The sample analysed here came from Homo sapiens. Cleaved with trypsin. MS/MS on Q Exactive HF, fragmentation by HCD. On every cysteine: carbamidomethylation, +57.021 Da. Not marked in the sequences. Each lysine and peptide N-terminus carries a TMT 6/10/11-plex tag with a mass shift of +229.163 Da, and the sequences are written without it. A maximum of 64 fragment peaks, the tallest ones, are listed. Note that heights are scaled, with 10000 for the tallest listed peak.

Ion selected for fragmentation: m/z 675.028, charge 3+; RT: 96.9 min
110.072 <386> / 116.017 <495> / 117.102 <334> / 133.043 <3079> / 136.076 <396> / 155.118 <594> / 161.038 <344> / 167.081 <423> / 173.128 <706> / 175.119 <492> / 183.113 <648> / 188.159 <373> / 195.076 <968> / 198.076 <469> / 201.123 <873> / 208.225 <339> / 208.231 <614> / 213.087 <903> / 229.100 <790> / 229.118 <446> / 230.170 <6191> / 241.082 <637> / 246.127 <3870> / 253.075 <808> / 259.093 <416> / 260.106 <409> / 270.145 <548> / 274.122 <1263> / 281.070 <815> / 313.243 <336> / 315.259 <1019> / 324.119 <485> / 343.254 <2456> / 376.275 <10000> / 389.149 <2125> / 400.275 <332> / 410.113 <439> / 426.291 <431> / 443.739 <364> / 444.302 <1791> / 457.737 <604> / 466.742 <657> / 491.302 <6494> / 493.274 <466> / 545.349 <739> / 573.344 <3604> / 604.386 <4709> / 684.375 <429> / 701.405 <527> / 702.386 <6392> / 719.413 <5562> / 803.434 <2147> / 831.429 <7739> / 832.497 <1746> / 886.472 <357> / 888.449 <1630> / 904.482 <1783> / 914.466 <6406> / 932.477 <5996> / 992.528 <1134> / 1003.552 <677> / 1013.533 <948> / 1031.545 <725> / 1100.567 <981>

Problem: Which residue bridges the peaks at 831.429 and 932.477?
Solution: A gap of 101.048 fits threonine (T), residue mass 101.048.

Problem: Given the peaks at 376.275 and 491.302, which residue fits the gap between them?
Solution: The difference is 115.027, which corresponds to aspartate (D), residue mass 115.027.

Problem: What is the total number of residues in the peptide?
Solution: 13 amino acid residues.

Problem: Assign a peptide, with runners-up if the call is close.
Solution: LTEEETVCLDLDK
Chance of being right: 0.99

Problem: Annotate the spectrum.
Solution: y1 (376.275) | y2 (491.302) | y3 (604.386) | y4 (719.413) | y5 (832.497) | y6 (992.528) | b1 (343.254) | b2 (444.302) | b3 (573.344) | b4 (702.386) | b5 (831.429) | b6 (932.477) | b7 (1031.545) | y4-18 (701.405) | b2-18 (426.291) | b4-18 (684.375) | b6-18 (914.466) | b7-18 (1013.533) | a1 (315.259) | a3 (545.349) | a5 (803.434) | a6 (904.482) | a7 (1003.552) | internal-TV-28 (173.128) | internal-TV-18 (183.113) | internal-TV (201.123) | internal-LD (229.118) | internal-EE-18 (241.082) | internal-CL-28 (246.127) | internal-EE (259.093) | internal-VC (260.106) | internal-CL (274.122) | internal-CLD (389.149) | imm. C(cam) (133.043) | cleaved tag (230.170)

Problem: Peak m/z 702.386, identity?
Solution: Ion b4 is the peak at m/z 702.386: the first 4 residues (LTEE), charge 1+.